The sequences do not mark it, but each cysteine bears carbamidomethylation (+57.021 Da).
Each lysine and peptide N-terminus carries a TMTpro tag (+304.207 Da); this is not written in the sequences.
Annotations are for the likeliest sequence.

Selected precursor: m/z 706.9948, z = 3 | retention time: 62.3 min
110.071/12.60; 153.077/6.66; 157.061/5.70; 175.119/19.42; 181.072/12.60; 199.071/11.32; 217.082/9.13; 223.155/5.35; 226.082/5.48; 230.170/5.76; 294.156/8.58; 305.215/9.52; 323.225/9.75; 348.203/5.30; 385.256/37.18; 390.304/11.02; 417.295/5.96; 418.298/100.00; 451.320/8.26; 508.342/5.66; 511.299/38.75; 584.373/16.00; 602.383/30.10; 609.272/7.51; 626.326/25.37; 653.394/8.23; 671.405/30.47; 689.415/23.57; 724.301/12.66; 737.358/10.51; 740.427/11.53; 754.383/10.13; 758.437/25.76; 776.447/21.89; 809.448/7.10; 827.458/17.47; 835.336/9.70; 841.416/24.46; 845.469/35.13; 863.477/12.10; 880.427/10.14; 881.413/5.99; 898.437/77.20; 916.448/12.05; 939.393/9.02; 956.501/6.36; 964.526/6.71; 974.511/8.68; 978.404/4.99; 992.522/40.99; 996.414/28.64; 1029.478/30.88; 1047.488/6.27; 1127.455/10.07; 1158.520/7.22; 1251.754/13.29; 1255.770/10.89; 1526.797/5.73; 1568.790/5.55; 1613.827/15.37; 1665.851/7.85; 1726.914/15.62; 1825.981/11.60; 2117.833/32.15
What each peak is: 175.119: y1; 199.071: int. SE-H2O; 217.082: int. SE; 305.215: intact tag; 385.256: y3; 390.304: a1; 418.298: b1; 511.299: y5-H3PO4; 584.373: b3-H2O; 602.383: b3; 609.272: y5; 626.326: y6-H3PO4; 671.405: b4-H2O; 689.415: b4; 724.301: y6; 754.383: y7-H3PO4; 758.437: b5-H2O; 776.447: b5; 835.336: y7-NH3; 841.416: y8-H3PO4; 845.469: b6-H2O; 863.477: b6; 898.437: y9-H3PO4; 939.393: y8; 964.526: a7; 974.511: b7-H2O; 978.404: y9-H2O; 992.522: b7; 996.414: y9; 1029.478: y10-H3PO4; 1127.455: y10; 1158.520: y11-H3PO4
Peptide call: LPSSSSEMGSQDGS[+79.9663]PLR - very high
Modified residues: phosphorylation on S14
Elemental formula: C77[13C]7H141N22[15N]2O35PS
Explained intensity: 71%
Bond coverage: 12 of 16
Protein match: Glutathione hydrolase 7 (Ggt7, Q99MZ4)
Location: 70-86
Taxon: Rattus norvegicus
Order taken from the database: P2-S3, S10-Q11, G13-S14, P15-L16

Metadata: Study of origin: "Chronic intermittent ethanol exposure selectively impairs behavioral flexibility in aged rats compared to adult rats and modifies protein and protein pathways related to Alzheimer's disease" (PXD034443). The sample was taken from Rattus norvegicus. Conditions of this sample: material: hippocampus; time: aged (70 weeks old at start); tmt mix: ethanol gavage and water gavage rats; fraction: 14. Proteolysis was carried out with trypsin. The measurements were made on Q Exactive HF.